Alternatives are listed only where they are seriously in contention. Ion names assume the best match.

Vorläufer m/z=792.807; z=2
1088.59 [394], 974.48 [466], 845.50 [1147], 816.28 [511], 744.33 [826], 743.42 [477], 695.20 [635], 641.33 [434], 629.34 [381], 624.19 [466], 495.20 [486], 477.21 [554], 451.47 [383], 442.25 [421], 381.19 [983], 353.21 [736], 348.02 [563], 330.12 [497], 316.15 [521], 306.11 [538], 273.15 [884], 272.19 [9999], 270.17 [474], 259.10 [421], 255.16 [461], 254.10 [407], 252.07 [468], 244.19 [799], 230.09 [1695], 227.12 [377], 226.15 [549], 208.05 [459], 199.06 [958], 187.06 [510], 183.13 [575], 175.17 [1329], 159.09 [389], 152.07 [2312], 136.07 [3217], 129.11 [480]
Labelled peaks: y1 +R (175.17) | y2 +P (272.19) | y5 +IED (629.34) | y6 +D (744.33) | y7 +T (845.50) | y8 +E (974.48) | y9 +N (1088.59) | y2-H2O (254.10) | y2-NH3 (255.16) | b2-H2O (183.13) | b3-H3PO4 (270.17) | b7-H3PO4 (743.42)
Candidates:
- EAS[+79.9663]ENETDIEDPR, 99%
Elemental formula: C59H94N17O32P
Theoretical neutral mass: 1583.5988 Da
Explained intensity: 44%
Bonds covered: 7 of 12
Protein match: Nesprin-2 (Syne2, Q6ZWQ0)
Species: Mus musculus
Observed mass: 1583.599 Da
Residues whose order the peaks leave open: E1-E4, I9-D11

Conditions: Origin (species): Mus musculus. Acquired on Orbitrap Fusion Lumos. Fragment masses are of low resolution, good to about 0.5 m/z.